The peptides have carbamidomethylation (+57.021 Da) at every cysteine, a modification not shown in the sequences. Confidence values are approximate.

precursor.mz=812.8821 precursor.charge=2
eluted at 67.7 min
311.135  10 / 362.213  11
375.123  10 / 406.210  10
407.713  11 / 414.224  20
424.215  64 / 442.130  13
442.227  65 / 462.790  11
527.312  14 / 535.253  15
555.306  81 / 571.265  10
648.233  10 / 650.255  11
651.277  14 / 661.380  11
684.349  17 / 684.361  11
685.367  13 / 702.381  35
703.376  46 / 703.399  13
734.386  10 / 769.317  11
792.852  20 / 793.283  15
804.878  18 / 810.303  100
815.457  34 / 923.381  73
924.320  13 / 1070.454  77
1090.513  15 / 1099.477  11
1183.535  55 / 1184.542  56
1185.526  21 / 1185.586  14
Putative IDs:
1. PGSSILFLCDMQEK - 90%
Modified residues: only the fixed ones; Elemental formula: C70H113N17O23S2; Theoretical neutral mass: 1623.7637 Da; Mass error: -8.6 ppm; Share of listed intensity explained: 67%; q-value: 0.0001; Cleavage: one end was not made by the enzyme
Marked peaks:
  311.135 b4-18
  424.215 b5-18
  442.227 b5
  527.312 a6
  535.253 y4
  555.306 b6
  684.361 b7-18
  702.381 b7
  793.283 y6-17
  810.303 y6
  815.457 b8
  923.381 y7
  1070.454 y8
  1090.513 b10
  1183.535 y9
  1184.542 y9 13C

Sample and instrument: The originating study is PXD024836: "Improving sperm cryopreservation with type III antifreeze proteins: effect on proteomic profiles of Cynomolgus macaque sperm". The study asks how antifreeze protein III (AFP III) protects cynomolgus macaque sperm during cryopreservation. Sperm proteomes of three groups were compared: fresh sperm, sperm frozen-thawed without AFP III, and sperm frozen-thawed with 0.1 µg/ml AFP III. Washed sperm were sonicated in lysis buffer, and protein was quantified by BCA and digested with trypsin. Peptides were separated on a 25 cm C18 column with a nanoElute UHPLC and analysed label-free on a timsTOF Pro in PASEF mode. Recorded for this sample: organism: Macaca fascicularis; material: sperm. The digesting enzyme was trypsin. Note that the instrument was timsTOF Pro.